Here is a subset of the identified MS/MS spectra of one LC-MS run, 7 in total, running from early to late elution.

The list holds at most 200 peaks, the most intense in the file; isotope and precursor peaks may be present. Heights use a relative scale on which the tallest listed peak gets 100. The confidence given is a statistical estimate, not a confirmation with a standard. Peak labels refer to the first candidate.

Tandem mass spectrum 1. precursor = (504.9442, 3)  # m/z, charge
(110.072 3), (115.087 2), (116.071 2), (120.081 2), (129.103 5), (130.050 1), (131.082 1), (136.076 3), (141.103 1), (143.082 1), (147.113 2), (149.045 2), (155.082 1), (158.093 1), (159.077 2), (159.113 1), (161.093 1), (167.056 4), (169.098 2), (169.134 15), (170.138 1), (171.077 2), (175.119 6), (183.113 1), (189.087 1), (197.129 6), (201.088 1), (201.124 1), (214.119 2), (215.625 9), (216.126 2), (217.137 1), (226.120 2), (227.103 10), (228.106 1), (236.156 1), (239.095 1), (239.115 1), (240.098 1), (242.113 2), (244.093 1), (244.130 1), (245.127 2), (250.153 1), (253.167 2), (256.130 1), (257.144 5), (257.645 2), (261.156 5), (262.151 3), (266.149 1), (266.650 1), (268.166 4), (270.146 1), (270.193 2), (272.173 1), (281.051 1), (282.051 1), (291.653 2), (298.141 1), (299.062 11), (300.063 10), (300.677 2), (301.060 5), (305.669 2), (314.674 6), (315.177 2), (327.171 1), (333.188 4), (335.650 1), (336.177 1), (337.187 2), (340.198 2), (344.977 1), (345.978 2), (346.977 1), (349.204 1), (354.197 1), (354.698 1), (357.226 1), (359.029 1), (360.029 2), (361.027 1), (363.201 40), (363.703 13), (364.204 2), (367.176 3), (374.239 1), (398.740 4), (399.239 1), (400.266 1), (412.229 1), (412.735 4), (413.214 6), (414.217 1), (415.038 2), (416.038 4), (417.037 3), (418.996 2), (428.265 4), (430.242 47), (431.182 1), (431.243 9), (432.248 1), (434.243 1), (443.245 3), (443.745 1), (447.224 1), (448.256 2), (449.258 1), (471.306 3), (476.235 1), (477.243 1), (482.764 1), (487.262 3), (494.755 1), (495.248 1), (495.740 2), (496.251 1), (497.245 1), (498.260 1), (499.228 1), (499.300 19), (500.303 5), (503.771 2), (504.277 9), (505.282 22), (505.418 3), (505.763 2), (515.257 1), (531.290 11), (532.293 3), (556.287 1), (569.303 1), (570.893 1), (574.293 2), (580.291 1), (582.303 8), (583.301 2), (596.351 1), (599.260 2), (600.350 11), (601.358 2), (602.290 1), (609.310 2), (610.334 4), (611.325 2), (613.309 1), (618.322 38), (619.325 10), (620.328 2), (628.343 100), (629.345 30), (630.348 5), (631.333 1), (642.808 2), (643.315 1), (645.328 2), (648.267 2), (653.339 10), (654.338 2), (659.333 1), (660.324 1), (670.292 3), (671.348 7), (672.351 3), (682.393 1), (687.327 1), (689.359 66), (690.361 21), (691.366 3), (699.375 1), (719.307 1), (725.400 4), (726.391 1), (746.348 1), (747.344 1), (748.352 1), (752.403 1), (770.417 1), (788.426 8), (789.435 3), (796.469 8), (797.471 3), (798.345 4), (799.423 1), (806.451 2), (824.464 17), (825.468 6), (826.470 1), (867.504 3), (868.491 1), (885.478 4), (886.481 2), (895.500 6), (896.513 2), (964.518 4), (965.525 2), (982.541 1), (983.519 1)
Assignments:
mz,ion
115.09,internal-AA-28
131.08,internal-SA-28
141.10,internal-PA-28
143.08,internal-AA
158.09,y1-17
159.08,internal-SA
161.09,internal-ST-28
169.10,internal-PA
169.13,internal-PV-28
170.14,internal-PV-28 isotope
171.08,internal-ST-18
175.12,y1
189.09,internal-ST
197.13,internal-PV
201.09,internal-AE
215.63,y4^2
216.13,y4^2 isotope
227.10,internal-EP
228.11,internal-EP isotope
245.13,y2-17
250.15,b5^2
253.17,b2-17
256.13,internal-PAS
257.14,y5-18^2
257.65,y5-18^2 isotope
262.15,y2
266.15,y5^2
266.65,y5^2 isotope
268.17,internal-PVA
270.15,internal-TPA
270.19,b2
298.14,internal-AEP
305.67,b6-18^2
314.67,b6^2
315.18,y3-18
333.19,y3
336.18,y7-18^2
340.20,b3-17
354.20,b7-18^2
354.70,b7-18^2 isotope
357.23,b3
363.20,b7^2
363.70,b7^2 isotope
364.20,b7^2 2nd isotope
400.27,a4
412.23,y4-18
412.74,b8^2
413.21,y4-17
414.22,y4-17 isotope
428.27,b4
430.24,y4
431.24,y4 isotope
432.25,y4 2nd isotope
434.24,y9-18^2
443.25,y9^2
443.75,y9^2 isotope
448.26,b9^2
471.31,a5
482.76,b10-18^2
499.30,b5
500.30,b5 isotope
531.29,y5
532.29,y5 isotope
582.30,b12-17^2
600.35,a6
601.36,a6 isotope
610.33,b6-18
613.31,y13-18^2
618.32,y6
619.33,y6 isotope
620.33,y6 2nd isotope
628.34,b6
629.35,b6 isotope
630.35,b6 2nd isotope
671.35,y7-18
672.35,y7-18 isotope
689.36,y7
690.36,y7 isotope
691.37,y7 2nd isotope
725.40,b7
770.42,y8-18
788.43,y8
789.44,y8 isotope
796.47,a8
797.47,a8 isotope
806.45,b8-18
824.46,b8
825.47,b8 isotope
826.47,b8 2nd isotope
867.50,a9
885.48,y9
886.48,y9 isotope
895.50,b9
964.52,b10-18
965.53,b10-18 isotope
982.54,b10
Peptide call: LRSAAEPVASTPASR
ID confidence: almost certain, 99%
Lower-ranked matches: none
Chemical formula: C63H109N21O22
Mass error: +3.4 ppm
Explained intensity: 76%
Cleavages seen: 13 of 14

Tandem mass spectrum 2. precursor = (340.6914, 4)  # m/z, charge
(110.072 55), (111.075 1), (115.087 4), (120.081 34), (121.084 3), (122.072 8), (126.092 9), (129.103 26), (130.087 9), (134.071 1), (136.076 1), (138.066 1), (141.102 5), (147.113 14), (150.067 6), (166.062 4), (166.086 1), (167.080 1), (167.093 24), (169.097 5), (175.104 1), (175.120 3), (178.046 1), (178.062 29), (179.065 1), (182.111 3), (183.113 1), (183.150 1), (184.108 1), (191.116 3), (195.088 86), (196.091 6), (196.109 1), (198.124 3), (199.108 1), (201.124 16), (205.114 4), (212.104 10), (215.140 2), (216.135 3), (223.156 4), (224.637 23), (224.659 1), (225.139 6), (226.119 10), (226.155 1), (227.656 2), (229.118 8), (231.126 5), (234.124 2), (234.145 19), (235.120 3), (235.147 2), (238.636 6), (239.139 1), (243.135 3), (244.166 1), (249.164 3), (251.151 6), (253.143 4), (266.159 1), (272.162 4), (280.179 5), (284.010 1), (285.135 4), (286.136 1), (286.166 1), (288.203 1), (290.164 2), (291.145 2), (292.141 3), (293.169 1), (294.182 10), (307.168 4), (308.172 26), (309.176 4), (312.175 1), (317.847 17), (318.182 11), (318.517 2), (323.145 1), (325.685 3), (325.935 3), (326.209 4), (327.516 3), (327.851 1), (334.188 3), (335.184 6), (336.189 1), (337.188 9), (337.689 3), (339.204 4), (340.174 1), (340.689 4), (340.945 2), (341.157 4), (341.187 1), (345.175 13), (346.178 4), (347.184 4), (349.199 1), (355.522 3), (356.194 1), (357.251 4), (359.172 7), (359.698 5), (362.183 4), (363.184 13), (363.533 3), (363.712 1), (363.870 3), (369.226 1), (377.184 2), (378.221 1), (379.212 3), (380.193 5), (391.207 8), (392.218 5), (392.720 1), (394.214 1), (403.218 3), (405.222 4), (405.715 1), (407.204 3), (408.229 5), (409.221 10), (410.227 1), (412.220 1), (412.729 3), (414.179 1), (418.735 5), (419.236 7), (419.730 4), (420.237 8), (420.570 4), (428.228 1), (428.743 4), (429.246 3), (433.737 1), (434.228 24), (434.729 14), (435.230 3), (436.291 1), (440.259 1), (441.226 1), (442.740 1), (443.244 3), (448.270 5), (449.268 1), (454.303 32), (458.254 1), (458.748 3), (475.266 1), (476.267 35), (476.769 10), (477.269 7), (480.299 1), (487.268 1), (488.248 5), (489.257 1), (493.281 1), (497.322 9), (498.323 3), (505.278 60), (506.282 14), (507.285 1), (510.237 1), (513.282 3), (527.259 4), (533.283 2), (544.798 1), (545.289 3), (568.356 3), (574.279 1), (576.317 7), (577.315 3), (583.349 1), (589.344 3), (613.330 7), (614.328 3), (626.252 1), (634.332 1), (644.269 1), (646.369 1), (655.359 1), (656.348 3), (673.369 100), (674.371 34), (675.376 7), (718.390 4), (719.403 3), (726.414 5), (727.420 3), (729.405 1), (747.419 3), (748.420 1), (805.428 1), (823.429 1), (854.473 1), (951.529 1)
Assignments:
mz,ion
110.07,H immonium
111.08,H immonium isotope
129.10,y1-18
130.09,y1-17
147.11,y1
196.11,b3-18^2
205.11,b3^2
216.14,y2-18
234.15,y2
235.15,y2 isotope
238.64,y4^2
239.14,y4^2 isotope
244.17,a2
272.16,b2
307.17,y5^2
317.85,y8^3
318.18,y8^3 isotope
318.52,y8^3 2nd isotope
339.20,internal-PQL
340.69,parent^4
345.18,y3-18
346.18,y3-18 isotope
362.18,internal-HIE-18
363.18,y3
363.53,y9^3
363.71,y6^2
363.87,y9^3 isotope
379.21,internal-QLH
380.19,internal-HIE
391.21,b3-18
405.22,b10^3
409.22,b3
410.23,b3 isotope
418.74,y7-18^2
433.74,b7-18^2
434.23,b7-17^2
434.73,b7-17^2 isotope
435.23,b7-17^2 2nd isotope
442.74,b7^2
458.25,y4-18
476.27,y4
477.27,y4 isotope
493.28,internal-LHIE
544.80,y9^2
589.34,internal-PQLHI
613.33,y5
614.33,y5 isotope
634.33,b5
718.39,internal-PQLHIE
726.41,y6
727.42,y6 isotope
729.41,b6-18
747.42,b6
748.42,b6 isotope
854.47,y7
951.53,y8
Peptide call: [Acetyl]-TKHPQLHIESK
ID confidence: almost certain, 99%
Lower-ranked matches: none
Chemical formula: C60H98N18O18
Mass error: +4.3 ppm
Explained intensity: 30%
Cleavages seen: 9 of 10

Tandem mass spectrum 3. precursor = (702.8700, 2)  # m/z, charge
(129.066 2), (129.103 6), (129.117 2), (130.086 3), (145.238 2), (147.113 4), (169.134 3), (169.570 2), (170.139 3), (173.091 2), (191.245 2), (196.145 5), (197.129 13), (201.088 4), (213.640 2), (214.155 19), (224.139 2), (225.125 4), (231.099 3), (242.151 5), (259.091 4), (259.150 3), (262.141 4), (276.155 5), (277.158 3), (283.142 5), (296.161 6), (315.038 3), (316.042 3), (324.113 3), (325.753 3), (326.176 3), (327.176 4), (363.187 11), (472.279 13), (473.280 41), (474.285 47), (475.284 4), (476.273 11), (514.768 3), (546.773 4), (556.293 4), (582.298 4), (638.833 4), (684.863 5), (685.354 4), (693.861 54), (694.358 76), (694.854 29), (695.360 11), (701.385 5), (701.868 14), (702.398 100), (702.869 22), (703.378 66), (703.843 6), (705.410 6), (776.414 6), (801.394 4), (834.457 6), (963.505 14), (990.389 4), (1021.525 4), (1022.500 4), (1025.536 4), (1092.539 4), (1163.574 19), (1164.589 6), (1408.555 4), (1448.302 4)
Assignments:
mz,ion
129.10,y1-18
130.09,y1-17
147.11,y1
173.09,internal-AE-28
201.09,internal-AE
214.16,a2
224.14,b2-18
225.13,b2-17
231.10,internal-ET
242.15,b2
259.09,internal-EE
262.14,y2
296.16,b3-17
363.19,y3
472.28,internal-ETKI
476.27,y4
546.77,y9^2
582.30,y10^2
638.83,y11^2
693.86,parent-18^2
694.36,parent-17^2
694.85,parent-17^2 isotope
695.36,parent-17^2 2nd isotope
702.87,parent^2
705.41,y6
834.46,y7
963.51,y8
1092.54,y9
1163.57,y10
Peptide call: QLAEEETKITDK
ID confidence: almost certain, 99%
Lower-ranked matches: none
Chemical formula: C59H101N15O24
Mass error: +7.9 ppm
Explained intensity: 46%
Cleavages seen: 10 of 11

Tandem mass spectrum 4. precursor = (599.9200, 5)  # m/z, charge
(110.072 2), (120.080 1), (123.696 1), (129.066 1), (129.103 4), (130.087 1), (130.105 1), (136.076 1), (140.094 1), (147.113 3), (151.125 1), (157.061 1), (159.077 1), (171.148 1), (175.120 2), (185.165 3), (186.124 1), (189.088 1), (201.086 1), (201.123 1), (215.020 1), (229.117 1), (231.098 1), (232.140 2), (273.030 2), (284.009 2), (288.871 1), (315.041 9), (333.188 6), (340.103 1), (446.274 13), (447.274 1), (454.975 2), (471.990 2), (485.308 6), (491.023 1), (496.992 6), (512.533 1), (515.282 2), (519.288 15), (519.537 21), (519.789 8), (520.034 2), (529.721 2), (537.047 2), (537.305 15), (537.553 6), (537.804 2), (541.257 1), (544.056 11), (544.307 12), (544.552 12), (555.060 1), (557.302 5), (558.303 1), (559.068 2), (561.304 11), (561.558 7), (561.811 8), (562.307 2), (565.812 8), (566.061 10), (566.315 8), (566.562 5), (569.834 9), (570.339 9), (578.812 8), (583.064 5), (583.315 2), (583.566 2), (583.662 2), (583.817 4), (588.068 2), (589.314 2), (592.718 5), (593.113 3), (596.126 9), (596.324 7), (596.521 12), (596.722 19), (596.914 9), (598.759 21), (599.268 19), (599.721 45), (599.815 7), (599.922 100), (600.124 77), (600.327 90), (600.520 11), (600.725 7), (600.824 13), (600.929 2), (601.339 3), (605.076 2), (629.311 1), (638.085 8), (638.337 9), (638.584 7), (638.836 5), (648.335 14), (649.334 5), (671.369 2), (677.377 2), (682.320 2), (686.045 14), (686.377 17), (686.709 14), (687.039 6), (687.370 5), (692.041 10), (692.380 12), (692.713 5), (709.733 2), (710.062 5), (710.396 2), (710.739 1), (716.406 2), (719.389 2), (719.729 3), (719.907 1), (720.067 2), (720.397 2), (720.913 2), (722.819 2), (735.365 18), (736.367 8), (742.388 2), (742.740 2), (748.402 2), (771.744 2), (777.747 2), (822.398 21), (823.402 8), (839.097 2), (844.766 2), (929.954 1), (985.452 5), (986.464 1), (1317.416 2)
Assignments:
mz,ion
110.07,H immonium
175.12,y1
232.14,y2
333.19,y3
446.27,y4
447.27,y4 isotope
561.30,y5
562.31,y5 isotope
596.32,parent-18^5
596.52,parent-17^5
596.72,parent-17^5 isotope
599.92,parent^5
600.12,parent^5 isotope
600.33,parent^5 2nd isotope
629.31,y13-18^2
638.34,b5-18
648.34,y6
649.33,y6 isotope
677.38,b11-17^2
735.37,y7
736.37,y7 isotope
822.40,y8
823.40,y8 isotope
Peptide call: VDRERKVSMRLHRGAPAN[Deamidated]VSSSDLTGR
ID confidence: highly likely, 85%
Lower-ranked matches: none
Chemical formula: C122H211N45O41S
Mass error: +3.5 ppm
Explained intensity: 43%
Cleavages seen: 8 of 26

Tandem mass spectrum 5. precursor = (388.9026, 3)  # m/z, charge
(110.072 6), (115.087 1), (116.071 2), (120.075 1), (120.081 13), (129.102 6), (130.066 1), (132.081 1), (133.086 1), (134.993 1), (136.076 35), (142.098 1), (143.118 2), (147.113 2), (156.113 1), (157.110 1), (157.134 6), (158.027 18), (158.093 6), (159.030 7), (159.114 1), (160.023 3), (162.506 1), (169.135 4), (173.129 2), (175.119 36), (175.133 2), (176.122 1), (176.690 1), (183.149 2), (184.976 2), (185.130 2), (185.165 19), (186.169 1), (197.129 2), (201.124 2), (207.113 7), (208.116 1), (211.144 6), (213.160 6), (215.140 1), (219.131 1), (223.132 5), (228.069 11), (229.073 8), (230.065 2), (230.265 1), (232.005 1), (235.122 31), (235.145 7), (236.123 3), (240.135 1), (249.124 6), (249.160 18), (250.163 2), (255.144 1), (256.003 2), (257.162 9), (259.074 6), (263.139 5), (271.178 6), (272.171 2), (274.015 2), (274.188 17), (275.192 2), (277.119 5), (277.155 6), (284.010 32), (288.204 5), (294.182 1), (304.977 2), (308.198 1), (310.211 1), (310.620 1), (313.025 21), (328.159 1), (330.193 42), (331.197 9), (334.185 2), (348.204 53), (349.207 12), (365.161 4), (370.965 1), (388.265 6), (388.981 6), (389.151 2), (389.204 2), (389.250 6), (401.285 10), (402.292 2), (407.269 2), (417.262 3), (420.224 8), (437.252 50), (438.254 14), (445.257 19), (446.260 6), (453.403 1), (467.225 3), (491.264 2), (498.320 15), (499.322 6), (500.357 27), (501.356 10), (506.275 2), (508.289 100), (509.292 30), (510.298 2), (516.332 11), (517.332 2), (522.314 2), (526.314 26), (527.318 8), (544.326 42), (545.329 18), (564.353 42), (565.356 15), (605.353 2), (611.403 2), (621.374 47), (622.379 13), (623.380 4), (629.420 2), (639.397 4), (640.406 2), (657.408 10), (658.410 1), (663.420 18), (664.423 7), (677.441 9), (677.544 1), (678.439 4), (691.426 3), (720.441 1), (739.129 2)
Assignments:
mz,ion
110.07,H immonium
136.08,Y immonium
157.11,y1-18
157.13,internal-LA-28
158.09,y1-17
169.14,internal-PV-28
175.12,y1
176.12,y1 isotope
183.15,internal-PL-28
185.13,internal-LA
185.17,internal-VL-28
186.17,internal-VL-28 isotope
197.13,internal-PV
211.14,internal-PL
213.16,internal-VL
219.13,y3^2
223.13,b4^2
235.12,b2
235.15,internal-YV-28
236.12,b2 isotope
257.16,y2-17
263.14,internal-YV
274.19,y2
275.19,y2 isotope
308.20,internal-PLP
310.21,internal-LPV
330.19,b3-18
331.20,b3-18 isotope
348.20,b3
349.21,b3 isotope
407.27,internal-PLPV
417.26,a4
420.22,y3-17
437.25,y3
438.25,y3 isotope
445.26,b4
446.26,b4 isotope
491.26,y4-17
508.29,y4
509.29,y4 isotope
510.30,y4 2nd isotope
516.33,a5
517.33,a5 isotope
526.31,b5-18
527.32,b5-18 isotope
544.33,b5
545.33,b5 isotope
621.37,y5
622.38,y5 isotope
623.38,y5 2nd isotope
639.40,b6-18
640.41,b6-18 isotope
657.41,b6
658.41,b6 isotope
720.44,y6
Peptide call: HPLPVLAYVR
ID confidence: almost certain, 99%
Lower-ranked matches: none
Chemical formula: C56H89N15O12
Mass error: +3.8 ppm
Explained intensity: 63%
Cleavages seen: 8 of 9

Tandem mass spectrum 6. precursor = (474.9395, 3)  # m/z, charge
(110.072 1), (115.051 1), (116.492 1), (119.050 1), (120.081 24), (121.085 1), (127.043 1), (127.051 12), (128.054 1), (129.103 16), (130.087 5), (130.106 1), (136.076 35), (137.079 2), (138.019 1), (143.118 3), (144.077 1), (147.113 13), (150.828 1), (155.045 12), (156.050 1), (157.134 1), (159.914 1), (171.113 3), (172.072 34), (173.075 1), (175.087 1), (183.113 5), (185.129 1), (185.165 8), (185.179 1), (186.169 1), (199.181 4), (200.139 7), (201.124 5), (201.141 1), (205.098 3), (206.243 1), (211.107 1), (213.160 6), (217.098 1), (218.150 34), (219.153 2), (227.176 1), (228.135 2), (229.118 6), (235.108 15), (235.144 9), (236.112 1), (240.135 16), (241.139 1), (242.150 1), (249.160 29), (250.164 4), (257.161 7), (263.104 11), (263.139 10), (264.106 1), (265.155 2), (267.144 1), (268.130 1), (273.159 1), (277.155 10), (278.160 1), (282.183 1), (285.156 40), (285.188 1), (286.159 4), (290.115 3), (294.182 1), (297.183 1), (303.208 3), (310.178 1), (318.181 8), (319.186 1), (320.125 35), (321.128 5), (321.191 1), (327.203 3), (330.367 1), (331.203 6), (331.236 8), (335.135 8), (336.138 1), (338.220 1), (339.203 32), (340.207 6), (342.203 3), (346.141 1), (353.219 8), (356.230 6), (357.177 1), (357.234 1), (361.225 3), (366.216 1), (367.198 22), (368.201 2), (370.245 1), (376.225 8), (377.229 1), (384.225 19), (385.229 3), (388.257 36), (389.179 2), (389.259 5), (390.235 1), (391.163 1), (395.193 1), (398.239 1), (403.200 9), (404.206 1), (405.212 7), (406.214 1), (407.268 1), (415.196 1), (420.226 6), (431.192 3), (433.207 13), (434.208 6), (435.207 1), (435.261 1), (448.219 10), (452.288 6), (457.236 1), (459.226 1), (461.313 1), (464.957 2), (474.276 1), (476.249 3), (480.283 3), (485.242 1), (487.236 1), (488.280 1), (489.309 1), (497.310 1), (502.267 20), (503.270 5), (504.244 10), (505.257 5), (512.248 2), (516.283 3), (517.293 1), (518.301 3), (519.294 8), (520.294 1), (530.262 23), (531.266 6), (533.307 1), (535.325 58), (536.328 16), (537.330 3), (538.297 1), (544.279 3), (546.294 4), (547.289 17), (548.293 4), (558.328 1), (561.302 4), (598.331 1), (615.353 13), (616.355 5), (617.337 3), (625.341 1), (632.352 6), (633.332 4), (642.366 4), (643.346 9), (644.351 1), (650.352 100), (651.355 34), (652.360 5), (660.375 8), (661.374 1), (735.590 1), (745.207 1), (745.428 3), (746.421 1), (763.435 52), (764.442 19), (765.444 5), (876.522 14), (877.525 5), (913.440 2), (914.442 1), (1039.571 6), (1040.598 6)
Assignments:
mz,ion
120.08,F immonium
121.09,F immonium isotope
129.10,y1-18
130.09,y1-17
130.11,y1-18 isotope
136.08,Y immonium
137.08,Y immonium isotope
143.12,internal-GL-28
144.08,a2
147.11,y1
155.05,b2-17
156.05,b2-17 isotope
157.13,internal-LA-28
171.11,internal-GL
172.07,b2
173.08,b2 isotope
185.13,internal-LA
185.17,internal-LV-28
186.17,internal-LV-28 isotope
199.18,internal-II-28
200.14,y2-18
201.12,y2-17
201.14,y2-18 isotope
205.10,internal-FG
213.16,internal-LV
218.15,y2
219.15,y2 isotope
227.18,internal-II
228.14,internal-NL
229.12,internal-ID
235.11,internal-DF-28
235.14,internal-VY-28
236.11,internal-DF-28 isotope
242.15,internal-GLA
249.16,internal-YI-28
250.16,internal-YI-28 isotope
257.16,a3
263.10,internal-DF
263.14,internal-VY
264.11,internal-DF isotope
267.14,b3-18
268.13,b3-17
277.16,internal-YI
278.16,internal-YI isotope
285.16,b3
286.16,b3 isotope
318.18,internal-FGL
319.19,internal-FGL isotope
320.13,internal-DFG
321.13,internal-DFG isotope
327.20,internal-NLV
331.24,y3
342.20,internal-IID
356.23,a4
357.23,a4 isotope
366.22,b4-18
367.20,b4-17
368.20,b4-17 isotope
370.25,y4-18
376.23,internal-LVY
377.23,internal-LVY isotope
384.23,b4
385.23,b4 isotope
388.26,y4
389.26,y4 isotope
433.21,internal-IDFG
434.21,internal-IDFG isotope
435.21,internal-IDFG 2nd isotope
489.31,internal-LVYI
518.30,y5-17
519.29,a5
520.29,a5 isotope
530.26,b5-17
531.27,b5-17 isotope
535.33,y5
536.33,y5 isotope
537.33,y5 2nd isotope
547.29,b5
548.29,b5 isotope
642.37,b6-18
643.35,b6-17
644.35,b6-17 isotope
650.35,y6
651.36,y6 isotope
652.36,y6 2nd isotope
660.38,b6
661.37,b6 isotope
745.43,y7-18
763.44,y7
764.44,y7 isotope
765.44,y7 2nd isotope
876.52,y8
877.53,y8 isotope
Peptide call: GNLVYIIDFGLAK
ID confidence: almost certain, 99%
Lower-ranked matches: none
Chemical formula: C68H107N15O18
Mass error: +3.4 ppm
Explained intensity: 76%
Cleavages seen: 11 of 12

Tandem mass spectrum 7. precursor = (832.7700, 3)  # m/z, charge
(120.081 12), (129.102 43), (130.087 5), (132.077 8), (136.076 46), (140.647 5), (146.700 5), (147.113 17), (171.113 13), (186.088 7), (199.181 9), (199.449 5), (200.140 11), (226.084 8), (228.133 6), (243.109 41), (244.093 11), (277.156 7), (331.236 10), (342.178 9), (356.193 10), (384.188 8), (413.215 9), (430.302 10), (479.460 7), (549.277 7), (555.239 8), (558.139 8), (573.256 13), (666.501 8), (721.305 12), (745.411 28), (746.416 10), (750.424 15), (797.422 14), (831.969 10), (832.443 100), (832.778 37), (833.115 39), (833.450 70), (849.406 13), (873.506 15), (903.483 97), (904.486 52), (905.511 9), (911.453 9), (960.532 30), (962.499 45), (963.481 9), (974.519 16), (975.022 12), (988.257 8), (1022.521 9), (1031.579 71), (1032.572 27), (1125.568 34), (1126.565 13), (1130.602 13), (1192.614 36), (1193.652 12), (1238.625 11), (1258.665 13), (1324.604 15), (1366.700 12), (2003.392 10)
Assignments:
mz,ion
120.08,F immonium
129.10,y1-18
130.09,y1-17
136.08,Y immonium
147.11,y1
171.11,internal-IG
186.09,internal-AN
200.14,internal-NI-28
228.13,internal-NI
243.11,internal-GAN
277.16,internal-IY
331.24,y3
356.19,internal-LGAN
430.30,y4
745.41,y7
746.42,y7 isotope
797.42,b16^2
832.78,parent^3
833.12,parent^3 isotope
833.45,parent^3 2nd isotope
849.41,b9
903.48,y9
904.49,y9 isotope
962.50,b10
1125.57,b11
1126.57,b11 isotope
1130.60,y11
1238.63,b12
1258.67,y13
1366.70,b14
Peptide call: KIGSGSFGDIYLGANIASGEEVAIK
ID confidence: highly likely, 90%
Lower-ranked matches: none
Chemical formula: C111H178N28O37
Mass error: -1.0 ppm
Explained intensity: 57%
Cleavages seen: 10 of 24

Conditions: Source species: Homo sapiens. Digested with trypsin. Note that fragmentation was by HCD.